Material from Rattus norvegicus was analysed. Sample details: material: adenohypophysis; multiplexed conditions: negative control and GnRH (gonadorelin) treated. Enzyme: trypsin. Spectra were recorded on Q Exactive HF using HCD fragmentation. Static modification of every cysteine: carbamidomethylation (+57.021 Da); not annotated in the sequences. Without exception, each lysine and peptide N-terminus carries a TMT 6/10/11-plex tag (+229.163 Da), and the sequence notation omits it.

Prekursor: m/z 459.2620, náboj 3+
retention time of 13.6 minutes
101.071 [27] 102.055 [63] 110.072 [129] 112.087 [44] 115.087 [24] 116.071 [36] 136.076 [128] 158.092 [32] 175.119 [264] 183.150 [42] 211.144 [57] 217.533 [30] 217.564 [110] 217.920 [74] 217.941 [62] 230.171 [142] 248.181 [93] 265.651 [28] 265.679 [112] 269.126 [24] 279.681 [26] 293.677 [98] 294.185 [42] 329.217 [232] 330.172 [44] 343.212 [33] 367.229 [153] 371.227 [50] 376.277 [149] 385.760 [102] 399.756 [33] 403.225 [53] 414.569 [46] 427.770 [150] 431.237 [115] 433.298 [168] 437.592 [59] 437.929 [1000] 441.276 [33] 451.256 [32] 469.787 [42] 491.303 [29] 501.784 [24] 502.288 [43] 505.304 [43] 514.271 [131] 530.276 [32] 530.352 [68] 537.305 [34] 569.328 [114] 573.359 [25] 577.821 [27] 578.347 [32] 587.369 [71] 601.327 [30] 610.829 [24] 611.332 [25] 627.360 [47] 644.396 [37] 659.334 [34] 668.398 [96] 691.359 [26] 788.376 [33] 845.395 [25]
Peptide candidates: {"RAEVLM[Oxidation]GAQR": "99%"}
Chemical formula: C54[13C]4H103N18[15N]O17S
Monoisotopic mass: 1374.7605 Da
Cleavages seen: 7 of 9
Precursor neutral mass: 1374.764 Da
Residues the ladder does not order: R1-E3
What each peak is:
437.93: precursor-CH4SO+++
175.12: y1
230.17: cleaved tag
514.27: y5-CH4SO
431.24: y4
569.33: b3-NH3
293.68: b3++
668.40: b4-NH3
102.06: E immonium
627.36: y6-CH4SO
112.09: R-NH3 immonium
537.31: b8++
343.21: b4++
399.76: b5++
158.09: y1-NH3
601.33: b9++
101.07: Q immonium
691.36: y6
501.78: b7++